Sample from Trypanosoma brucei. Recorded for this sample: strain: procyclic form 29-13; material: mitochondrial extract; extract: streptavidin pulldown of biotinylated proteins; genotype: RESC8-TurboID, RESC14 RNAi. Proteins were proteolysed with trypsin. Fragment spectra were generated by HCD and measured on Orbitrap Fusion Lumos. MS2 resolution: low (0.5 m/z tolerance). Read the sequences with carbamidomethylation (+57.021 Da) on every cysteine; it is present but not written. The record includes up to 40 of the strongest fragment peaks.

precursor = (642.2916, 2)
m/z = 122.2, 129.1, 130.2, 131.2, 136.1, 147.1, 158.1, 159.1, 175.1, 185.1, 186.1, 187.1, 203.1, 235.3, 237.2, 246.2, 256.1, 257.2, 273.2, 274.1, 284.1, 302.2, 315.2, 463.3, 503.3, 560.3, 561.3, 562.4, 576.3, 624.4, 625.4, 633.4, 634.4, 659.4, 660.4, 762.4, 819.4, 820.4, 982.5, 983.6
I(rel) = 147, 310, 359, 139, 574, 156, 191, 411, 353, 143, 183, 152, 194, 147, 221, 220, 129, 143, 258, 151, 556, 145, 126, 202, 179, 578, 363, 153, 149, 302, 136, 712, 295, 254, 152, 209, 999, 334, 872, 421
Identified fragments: y3 = 463.3, y4 = 576.3, y6 = 762.4, y7 = 819.4, y8 = 982.5, b2 = 203.1, b3 = 302.2, y1-NH3 = 158.1, b2-H2O = 185.1, b2-NH3 = 186.1, b3-H2O = 284.1, y1 or a2 = 175.1, imm(Y) = 136.1, y7 iso1 = 820.4, y8 iso1 = 983.6
First choice: DSVYGEGLQCR
Chance of being right: 99%
Mods: only the fixed ones
Precursor mass error: +5.8 ppm
Intensity explained: 47%
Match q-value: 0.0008
Protein's organism: Trypanosoma brucei
Order not fixed by the main ion series: D1-S2, E6-G7, Q9-R11